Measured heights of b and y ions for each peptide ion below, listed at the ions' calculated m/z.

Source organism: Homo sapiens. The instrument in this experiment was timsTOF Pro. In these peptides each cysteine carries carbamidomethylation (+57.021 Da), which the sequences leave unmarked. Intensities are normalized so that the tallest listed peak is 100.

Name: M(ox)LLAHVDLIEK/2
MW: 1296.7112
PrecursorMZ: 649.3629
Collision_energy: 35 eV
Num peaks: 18
261.127 56 b2
276.155 7 y2
374.211 100 b3
389.239 65 y3
445.248 31 b4
502.324 6 y4
582.307 6 b5
617.350 93 y5
681.375 66 b6
716.419 34 y6
796.402 28 b7
853.478 63 y7
909.486 32 b8
924.515 52 y8
1022.570 36 b9
1037.599 31 y9
1150.683 17 y10
1151.613 24 b10

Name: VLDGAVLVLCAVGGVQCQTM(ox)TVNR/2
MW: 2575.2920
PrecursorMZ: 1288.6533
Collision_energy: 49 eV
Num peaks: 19
385.208 31 b4
388.230 47 y3
456.245 23 b5
489.278 55 y4
555.314 100 b6
636.313 43 y5
668.398 49 b7
767.466 56 b8
880.550 37 b9
1025.450 9 y8
1040.581 47 b10
1111.618 46 b11
1153.509 18 y9
1210.686 21 b12
1267.708 34 b13
1309.599 50 y11
1366.620 32 y12
1423.798 9 b15
1465.689 18 y13

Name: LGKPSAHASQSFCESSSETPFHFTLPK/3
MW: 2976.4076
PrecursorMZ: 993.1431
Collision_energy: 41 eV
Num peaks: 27
244.166 53 y2
299.208 40 b3
357.250 56 y3
489.262 100 b10++
532.778 42 b11++
544.300 41 y9++
554.330 58 b6
605.366 74 y5
606.312 18 b12++
691.389 19 b7
750.849 59 b14++
762.426 10 b8
794.365 70 b15++
837.881 39 b16++
883.906 50 y15++
945.918 42 b18++
977.516 43 b10
986.546 20 y8
996.442 37 b19++
1064.548 38 b11
1108.502 39 y19++
1211.617 39 b12
1303.668 20 y11
1340.111 8 y24++
1367.632 38 b25++
1371.647 12 b13
1477.732 35 y13

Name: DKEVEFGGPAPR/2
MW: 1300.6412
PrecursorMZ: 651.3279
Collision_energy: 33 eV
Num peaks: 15
244.129 31 b2
272.172 36 y2
373.172 89 b3
440.262 9 y4
472.240 73 b4
497.283 44 y5
554.305 55 y6
601.283 16 b5
701.373 65 y7
748.351 26 b6
830.416 100 y8
862.394 16 b8
929.484 100 y9
1030.484 28 b10
1058.526 25 y10

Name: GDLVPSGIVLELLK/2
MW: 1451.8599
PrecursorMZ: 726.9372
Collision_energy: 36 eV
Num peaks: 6
286.140 78 b3
502.324 49 y4
615.408 100 y5
714.476 28 y6
971.614 57 y9
1068.666 44 y10

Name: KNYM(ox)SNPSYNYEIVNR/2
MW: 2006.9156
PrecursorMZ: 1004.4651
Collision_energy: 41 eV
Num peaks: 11
388.230 83 y3
501.314 100 y4
553.244 74 b4
640.276 78 b5
793.420 70 y6
907.463 35 y7
1101.467 68 b9
1254.611 41 y10
1368.654 51 y11
1378.573 30 b11
1507.616 16 b12

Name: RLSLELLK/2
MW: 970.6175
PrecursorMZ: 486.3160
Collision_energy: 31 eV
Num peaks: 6
357.224 10 b3
373.281 14 y3
470.309 21 b4
599.351 100 b5
712.435 28 b6
825.519 7 b7